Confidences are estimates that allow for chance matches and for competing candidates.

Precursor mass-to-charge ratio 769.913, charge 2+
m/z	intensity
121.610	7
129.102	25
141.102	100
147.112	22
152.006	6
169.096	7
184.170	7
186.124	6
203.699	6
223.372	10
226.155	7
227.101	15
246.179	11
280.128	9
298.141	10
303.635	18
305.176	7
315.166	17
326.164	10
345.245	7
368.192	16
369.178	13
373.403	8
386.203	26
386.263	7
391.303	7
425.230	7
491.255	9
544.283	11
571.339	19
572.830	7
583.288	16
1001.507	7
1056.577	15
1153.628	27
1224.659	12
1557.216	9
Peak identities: y1 +K = 147.112 | y2 +V = 246.179 | y3 +V = 345.245 | y5 +PE = 571.339 | y9 = 1056.577 | y10 +P = 1153.628 | y11 +A = 1224.659 | b2 +K(+57.02)E = 315.166 | b3 +A = 386.203 | y1-18 = 129.102 | b2-17 = 298.141 | b3-18 = 368.192 | b3-17 = 369.178 | int PPMEK = 583.288
Rank 1: K(+57.02)EAPPMEKPEVVK
Estimated confidence: 0.60
Close rivals: (+57.02)-KEAPPMEKPEVVK (0.25)
The fragments leave the site open.
Protein's organism: Homo sapiens

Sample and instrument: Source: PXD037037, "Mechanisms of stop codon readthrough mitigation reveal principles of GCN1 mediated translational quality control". The study covers Caenorhabditis elegans and Homo sapiens. Proteins were cut into peptides with trypsin. Instrument = Q Exactive HF; fragmentation = HCD.